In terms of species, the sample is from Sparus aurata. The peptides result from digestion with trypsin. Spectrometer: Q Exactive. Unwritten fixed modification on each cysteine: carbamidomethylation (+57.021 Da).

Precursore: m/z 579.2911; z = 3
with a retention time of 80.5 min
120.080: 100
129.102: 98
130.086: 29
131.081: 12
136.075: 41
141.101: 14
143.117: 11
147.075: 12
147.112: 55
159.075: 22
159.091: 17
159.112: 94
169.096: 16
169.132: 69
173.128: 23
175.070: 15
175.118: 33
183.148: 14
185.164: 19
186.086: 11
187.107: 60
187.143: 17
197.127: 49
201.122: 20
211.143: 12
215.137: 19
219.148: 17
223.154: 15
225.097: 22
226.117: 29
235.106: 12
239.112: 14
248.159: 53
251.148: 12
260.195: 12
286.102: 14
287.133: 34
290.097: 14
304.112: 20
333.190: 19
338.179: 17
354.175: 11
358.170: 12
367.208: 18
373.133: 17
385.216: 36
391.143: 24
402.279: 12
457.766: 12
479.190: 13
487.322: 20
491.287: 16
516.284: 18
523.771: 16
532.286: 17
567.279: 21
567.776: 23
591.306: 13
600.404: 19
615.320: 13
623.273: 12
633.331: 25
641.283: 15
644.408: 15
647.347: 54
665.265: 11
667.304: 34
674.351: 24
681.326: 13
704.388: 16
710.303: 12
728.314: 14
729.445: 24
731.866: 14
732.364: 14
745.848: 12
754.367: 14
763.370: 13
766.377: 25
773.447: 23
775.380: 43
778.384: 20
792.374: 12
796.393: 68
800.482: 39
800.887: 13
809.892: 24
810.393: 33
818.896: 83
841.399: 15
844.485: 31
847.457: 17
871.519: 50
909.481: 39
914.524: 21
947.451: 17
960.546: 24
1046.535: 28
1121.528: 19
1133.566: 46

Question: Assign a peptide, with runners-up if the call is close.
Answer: VSSDTLSHIYTFHTK (confidence 0.99)

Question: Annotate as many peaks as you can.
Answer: 120.080 Imm-F; 129.102 y1-H2O; 130.086 y1-NH3; 136.075 Imm-Y; 147.075 int(SS-CO); 147.112 y1; 159.112 a2; 169.096 b2-H2O; 173.128 int(LS-CO); 175.070 int(SS); 187.107 b2; 187.143 int(TL-CO); 197.127 int(TL-H2O); 201.122 int(LS); 215.137 int(TL); 223.154 int(HI-CO); 225.097 int(SH); 239.112 int(HT); 248.159 y2; 251.148 int(HI); 286.102 int(SDT-H2O); 290.097 int(SSD); 304.112 int(SDT); 338.179 int(LSH); 367.208 y3-H2O; 385.216 y3; 391.143 int(SSDT); 523.771 y8(2+); 532.286 y4; 615.320 y5-H2O; 633.331 y5; 674.351 y11(2+); 731.866 y12(2+); 732.364 y12(2+) iso1; 766.377 y13-H2O(2+); 775.380 y13(2+); 778.384 y6-H2O; 796.393 y6; 809.892 y14-H2O(2+); 810.393 y14-H2O(2+) iso1; 818.896 y14(2+); 909.481 y7; 1046.535 y8; 1133.566 y9

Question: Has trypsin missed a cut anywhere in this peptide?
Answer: None were missed.